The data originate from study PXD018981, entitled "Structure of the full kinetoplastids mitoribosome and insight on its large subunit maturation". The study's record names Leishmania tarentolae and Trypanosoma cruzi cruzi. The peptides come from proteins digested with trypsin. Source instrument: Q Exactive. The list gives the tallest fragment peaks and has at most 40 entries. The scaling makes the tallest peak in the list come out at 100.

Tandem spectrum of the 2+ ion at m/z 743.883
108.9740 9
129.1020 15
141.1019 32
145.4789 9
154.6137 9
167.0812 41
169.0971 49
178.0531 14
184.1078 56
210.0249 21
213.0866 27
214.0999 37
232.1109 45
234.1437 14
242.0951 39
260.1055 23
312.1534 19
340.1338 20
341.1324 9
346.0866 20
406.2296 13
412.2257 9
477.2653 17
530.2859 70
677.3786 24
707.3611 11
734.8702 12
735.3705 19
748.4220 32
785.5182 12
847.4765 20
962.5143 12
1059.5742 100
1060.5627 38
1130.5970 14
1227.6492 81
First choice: QMPAPDVATVAATSK
Confidence: 99%
Other possibilities: none found
Modifications: none
Calculated monoisotopic mass: 1485.7497 Da
Precursor neutral mass: 1485.751 Da
Assigned peaks: [(234.1437, "y2"), (406.2296, "y4"), (477.2653, "y5"), (677.3786, "y7"), (748.4220, "y8"), (847.4765, "y9"), (962.5143, "y10"), (1059.5742, "y11"), (530.2859, "y11^2+"), (1130.5970, "y12"), (1227.6492, "y13"), (260.1055, "b2"), (129.1020, "y1-H2O"), (242.0951, "b2-H2O"), (340.1338, "b3-NH3"), (232.1109, "a2"), (734.8702, "precursor-H2O^2+"), (735.3705, "precursor-NH3^2+"), (141.1019, "int(PA-CO)"), (169.0971, "int(PA)"), (213.0866, "int(PD)"), (312.1534, "int(PDV)")]